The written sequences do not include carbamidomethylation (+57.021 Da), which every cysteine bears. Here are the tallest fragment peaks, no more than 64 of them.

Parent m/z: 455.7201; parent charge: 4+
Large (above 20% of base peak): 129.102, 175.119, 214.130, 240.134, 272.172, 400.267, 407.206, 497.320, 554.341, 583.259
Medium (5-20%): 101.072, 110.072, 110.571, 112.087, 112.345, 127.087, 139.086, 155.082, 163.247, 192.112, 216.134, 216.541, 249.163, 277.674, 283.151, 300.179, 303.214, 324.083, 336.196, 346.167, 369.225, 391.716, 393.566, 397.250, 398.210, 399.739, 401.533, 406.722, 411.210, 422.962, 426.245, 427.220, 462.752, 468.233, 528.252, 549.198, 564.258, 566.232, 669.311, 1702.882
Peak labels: 129.102 y(1)-H2O; 214.130 b(2); 400.267 y(3); 583.259 b(6)-H3PO4; 554.341 y(5); 497.320 y(4); 277.674 y(5)++; 112.087 immonium R-NH3; 411.210 b(4)-H3PO4; 101.072 immonium Q; 283.151 b(3)-H3PO4; 303.214 y(2); 468.233 b(5)-H3PO4; 462.752 y(8)++; 249.163 y(4)++
Assignment: RGS[Phospho]QGDSKQQNGPPRK, probability 0.99
Formula: C69H119N28O28P
Intensity explained: 45%
Residues the ladder does not order: R1-G2, S3-K8, Q9-N11, R15-K16

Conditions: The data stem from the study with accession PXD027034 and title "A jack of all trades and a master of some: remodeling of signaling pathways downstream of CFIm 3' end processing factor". Species sampled: Homo sapiens. Experimental condition: material: cultured cells (cell line). MS/MS acquired on Q Exactive HF.